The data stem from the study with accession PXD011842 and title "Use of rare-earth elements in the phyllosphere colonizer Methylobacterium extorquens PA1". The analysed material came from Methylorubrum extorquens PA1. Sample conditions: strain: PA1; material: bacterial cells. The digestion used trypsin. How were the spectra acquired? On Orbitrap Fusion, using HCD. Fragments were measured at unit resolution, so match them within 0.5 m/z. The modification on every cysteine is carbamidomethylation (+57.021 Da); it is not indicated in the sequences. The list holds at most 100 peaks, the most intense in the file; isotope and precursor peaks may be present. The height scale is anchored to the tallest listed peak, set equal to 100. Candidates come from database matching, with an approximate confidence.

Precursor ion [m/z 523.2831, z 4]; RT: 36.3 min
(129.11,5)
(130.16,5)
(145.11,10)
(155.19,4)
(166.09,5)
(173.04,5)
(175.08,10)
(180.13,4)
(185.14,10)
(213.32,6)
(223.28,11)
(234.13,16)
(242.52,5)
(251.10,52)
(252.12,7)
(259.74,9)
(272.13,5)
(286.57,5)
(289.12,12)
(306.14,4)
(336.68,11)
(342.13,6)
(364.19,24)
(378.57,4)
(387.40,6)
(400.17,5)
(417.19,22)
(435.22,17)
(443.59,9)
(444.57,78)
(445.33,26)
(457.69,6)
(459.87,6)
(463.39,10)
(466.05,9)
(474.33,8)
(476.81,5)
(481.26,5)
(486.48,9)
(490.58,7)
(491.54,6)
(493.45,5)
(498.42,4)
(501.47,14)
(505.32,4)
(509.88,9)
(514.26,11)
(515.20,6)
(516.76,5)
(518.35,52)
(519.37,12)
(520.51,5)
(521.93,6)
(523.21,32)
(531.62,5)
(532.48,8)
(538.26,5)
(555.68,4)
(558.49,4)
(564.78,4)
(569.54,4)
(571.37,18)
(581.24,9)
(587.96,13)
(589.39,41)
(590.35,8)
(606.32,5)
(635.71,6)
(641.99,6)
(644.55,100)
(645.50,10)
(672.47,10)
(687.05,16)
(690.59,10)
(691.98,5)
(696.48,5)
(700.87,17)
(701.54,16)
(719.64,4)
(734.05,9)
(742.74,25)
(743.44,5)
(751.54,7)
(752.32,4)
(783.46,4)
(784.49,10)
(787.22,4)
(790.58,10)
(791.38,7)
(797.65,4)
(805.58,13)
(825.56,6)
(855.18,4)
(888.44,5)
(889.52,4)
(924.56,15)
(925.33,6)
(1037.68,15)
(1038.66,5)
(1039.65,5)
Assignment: LHLVQQARPEDLTATQNR, probability 0.99
Elemental formula: C88H148N30O29
Mass error: +0.2 ppm
Explained intensity: 36%
Protein match: UDP-N-acetylglucosamine--N-acetylmuramyl-(pentapeptide) pyrophosphoryl-undecaprenol N-acetylglucosamine transferase (murG, A9VWV3)
Assigned peaks:
y2++	145.11
y1+	175.08
b2+	251.10
y4++	259.74
y2-NH3+	272.13
y2+	289.12
b3+	364.19
y3-NH3+	400.17
y3+	417.19
b4+	463.39
b13+++	501.47
y4+	518.35
y4+ M+1	519.37
y5+	589.39
y5+ M+1	590.35
b11++	644.55
b12++	700.87